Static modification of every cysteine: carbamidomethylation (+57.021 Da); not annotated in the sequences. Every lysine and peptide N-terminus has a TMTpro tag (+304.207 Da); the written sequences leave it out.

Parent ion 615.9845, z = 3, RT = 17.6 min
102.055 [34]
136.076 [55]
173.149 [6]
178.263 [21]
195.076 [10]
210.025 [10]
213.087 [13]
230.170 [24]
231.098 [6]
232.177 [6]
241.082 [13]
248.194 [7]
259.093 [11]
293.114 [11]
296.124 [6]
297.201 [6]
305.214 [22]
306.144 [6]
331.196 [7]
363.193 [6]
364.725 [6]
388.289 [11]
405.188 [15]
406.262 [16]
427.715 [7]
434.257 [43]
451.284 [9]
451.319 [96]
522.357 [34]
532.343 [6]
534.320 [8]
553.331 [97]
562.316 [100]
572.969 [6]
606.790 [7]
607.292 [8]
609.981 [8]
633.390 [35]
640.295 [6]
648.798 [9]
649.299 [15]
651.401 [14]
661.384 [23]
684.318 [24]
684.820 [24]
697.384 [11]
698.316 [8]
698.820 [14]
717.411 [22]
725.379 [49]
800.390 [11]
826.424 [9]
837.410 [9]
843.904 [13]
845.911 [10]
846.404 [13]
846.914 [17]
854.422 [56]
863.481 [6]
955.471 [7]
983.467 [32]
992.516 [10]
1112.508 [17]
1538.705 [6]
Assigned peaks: y1 (451.319), y2 (522.357), y3 (651.401), y5 (863.481), y6 (992.516), b1 (434.257), b2 (562.316), b3 (725.379), b4 (854.422), b5 (983.467), b6 (1112.508), y3-H2O (633.390), y4-NH3 (717.411), a1 (406.262), a2 (534.320), a3 (697.384), a4 (826.424), a5 (955.471), prec-H2O 3+ (609.981), int ET[Dehydrated]-H2O (195.076), int ET[Dehydrated] (213.087), int EE-CO (231.098), int EE-H2O (241.082), int EE (259.093), int YE (293.114), immonium E (102.055), immonium Y (136.076), whole tag (305.214)
Peptide call: EQYEEET[Dehydrated]EAK
Probability correct: 75%
Alternative assignments: EQYEEETE[Dehydrated]AK - 10%
Too few site-determining ions to place the modification firmly.
From protein: Myosin-7 (Myh7, Q91Z83); Residues: 1345-1354; Organism: Mus musculus; Neutral mass: 1844.932 Da

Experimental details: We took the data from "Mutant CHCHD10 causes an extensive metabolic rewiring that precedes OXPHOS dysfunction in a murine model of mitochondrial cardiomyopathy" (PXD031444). The biological source of the sample is Mus musculus. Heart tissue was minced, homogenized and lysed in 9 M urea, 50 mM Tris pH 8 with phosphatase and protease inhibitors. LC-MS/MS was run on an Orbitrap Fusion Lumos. Conditions of this sample: material: heart. Cleaved with trypsin. Measured on Orbitrap Fusion Lumos (HCD).